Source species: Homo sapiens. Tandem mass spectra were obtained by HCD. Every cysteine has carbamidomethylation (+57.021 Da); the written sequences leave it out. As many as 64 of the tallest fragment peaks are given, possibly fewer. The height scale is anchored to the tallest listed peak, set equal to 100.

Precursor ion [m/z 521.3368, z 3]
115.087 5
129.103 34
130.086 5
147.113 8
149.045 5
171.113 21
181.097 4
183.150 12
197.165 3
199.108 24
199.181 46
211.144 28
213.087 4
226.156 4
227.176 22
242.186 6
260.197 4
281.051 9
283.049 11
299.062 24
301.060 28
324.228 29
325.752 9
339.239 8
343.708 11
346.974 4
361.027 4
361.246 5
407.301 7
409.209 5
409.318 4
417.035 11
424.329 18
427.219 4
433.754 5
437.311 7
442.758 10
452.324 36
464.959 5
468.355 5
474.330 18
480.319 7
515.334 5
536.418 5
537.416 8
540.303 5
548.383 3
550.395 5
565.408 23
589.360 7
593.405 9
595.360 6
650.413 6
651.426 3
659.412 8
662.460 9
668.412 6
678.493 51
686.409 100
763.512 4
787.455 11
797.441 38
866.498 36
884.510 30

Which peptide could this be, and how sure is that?
ILKPLLPTPDLTLK, probability 99%

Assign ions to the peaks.
129.103 is y1-H2O; 130.086 is y1-NH3; 147.113 is y1; 171.113 is internal PT-CO; 181.097 is internal PT-H2O; 183.150 is internal PL-CO; 199.108 is internal PT; 199.181 is a2; 211.144 is internal PL; 213.087 is internal PD; 226.156 is internal KP; 227.176 is b2; 242.186 is y2-H2O; 260.197 is y2; 324.228 is internal PLL; 339.239 is internal LKP; 343.708 is y6++; 361.246 is y3; 424.329 is a4; 427.219 is internal TPDL; 433.754 is y8-H2O++; 442.758 is y8++; 452.324 is b4; 474.330 is y4; 515.334 is precursor-H2O+++; 537.416 is a5; 540.303 is internal PDLTL; 548.383 is b5-NH3; 565.408 is b5; 589.360 is y5; 595.360 is y11-H2O++; 659.412 is y12-H2O++; 668.412 is y12++; 678.493 is b6; 686.409 is y6; 787.455 is y7; 866.498 is y8-H2O; 884.510 is y8

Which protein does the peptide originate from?
Protein FAM117B (FAM117B, Q6P1L5), residues 517 to 530.

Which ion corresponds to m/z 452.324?
m/z: 452.324 | Ion: b4 | Description: the first 4 residues (ILKP), charge 1+

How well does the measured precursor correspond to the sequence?
The expected m/z is 521.3358, making the error +2.0 ppm.

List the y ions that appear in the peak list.
y1, y2, y3, y4, y5, y6, y7, y8 and y12.